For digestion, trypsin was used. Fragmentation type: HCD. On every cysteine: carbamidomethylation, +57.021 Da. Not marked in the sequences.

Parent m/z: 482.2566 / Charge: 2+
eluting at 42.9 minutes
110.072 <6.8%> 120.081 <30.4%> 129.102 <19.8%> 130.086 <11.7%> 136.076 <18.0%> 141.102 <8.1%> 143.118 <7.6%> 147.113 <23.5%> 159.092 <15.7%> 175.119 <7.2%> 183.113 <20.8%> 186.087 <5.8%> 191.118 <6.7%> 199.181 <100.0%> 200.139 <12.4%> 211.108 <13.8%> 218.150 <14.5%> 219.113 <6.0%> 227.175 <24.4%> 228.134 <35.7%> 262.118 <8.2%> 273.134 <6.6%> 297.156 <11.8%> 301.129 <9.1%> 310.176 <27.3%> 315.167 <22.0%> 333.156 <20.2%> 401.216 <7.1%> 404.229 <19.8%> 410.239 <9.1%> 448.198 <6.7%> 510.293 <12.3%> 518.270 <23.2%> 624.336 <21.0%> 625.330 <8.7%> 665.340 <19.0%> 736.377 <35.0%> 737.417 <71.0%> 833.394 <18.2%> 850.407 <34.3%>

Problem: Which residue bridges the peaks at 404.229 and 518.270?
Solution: Spacing 114.041 -> asparagine (N), residue mass 114.043.

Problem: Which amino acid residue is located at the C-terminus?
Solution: Residue: lysine (K).

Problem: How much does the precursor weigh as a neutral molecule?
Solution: First m/z − 1.00728, then × 2: 962.499 Da.

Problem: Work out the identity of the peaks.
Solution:
b2 228.134
y6 736.377
imm(F) 120.081
y1 147.113
y4 518.270
internal NAF 333.156
y1-H2O 129.102
y3 404.229
y5 665.340
y7-NH3 833.394
imm(W) 159.092
y2 218.150
b2-NH3 211.108
a2 200.139
y1-NH3 130.086
internal FNW 448.198

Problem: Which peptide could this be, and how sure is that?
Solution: INAFNWAK (prob. 99%)

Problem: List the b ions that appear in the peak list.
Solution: b2.